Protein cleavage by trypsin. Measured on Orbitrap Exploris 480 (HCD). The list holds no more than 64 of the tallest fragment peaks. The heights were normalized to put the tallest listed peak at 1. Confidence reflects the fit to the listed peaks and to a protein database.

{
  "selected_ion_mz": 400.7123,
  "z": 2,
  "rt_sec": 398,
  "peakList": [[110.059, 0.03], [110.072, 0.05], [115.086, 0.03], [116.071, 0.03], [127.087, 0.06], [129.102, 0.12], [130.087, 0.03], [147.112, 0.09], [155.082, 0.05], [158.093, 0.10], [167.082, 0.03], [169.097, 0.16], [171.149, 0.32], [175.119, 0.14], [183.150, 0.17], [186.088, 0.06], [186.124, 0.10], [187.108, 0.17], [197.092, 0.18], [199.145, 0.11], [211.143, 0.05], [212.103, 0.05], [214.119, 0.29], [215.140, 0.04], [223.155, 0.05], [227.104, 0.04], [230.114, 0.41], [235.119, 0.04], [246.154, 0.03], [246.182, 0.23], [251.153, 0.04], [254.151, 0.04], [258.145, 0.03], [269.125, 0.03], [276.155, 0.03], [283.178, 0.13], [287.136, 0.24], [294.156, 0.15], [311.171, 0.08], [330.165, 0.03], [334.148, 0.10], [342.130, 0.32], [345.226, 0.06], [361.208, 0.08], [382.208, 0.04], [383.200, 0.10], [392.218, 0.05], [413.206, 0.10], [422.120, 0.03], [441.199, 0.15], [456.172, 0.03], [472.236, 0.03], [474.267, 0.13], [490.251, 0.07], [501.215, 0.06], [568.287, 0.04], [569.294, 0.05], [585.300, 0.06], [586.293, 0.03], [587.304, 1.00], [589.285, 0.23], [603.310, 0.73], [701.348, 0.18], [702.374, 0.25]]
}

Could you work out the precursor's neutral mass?
Mass (neutral) 799.410 Da, computed as (m/z − 1.00728) × 2.

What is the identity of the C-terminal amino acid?
Lysine, symbol K.

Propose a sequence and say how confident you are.
#1 VNPEDVK, probability 0.99

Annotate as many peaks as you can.
| m/z | ion |
|---|---|
| 147.112 | y1 |
| 246.182 | y2 |
| 361.208 | y3 |
| 490.251 | y4 |
| 587.304 | y5 |
| 294.156 | y5^2 |
| 701.348 | y6 |
| 214.119 | b2 |
| 311.171 | b3 |
| 129.102 | y1-H2O |
| 130.087 | y1-NH3 |
| 472.236 | y4-H2O |
| 569.294 | y5-H2O |
| 197.092 | b2-NH3 |
| 186.124 | a2 |
| 283.178 | a3 |
| 342.130 | int. PED |
| 441.199 | int. PEDV |
| 456.172 | int. NPED |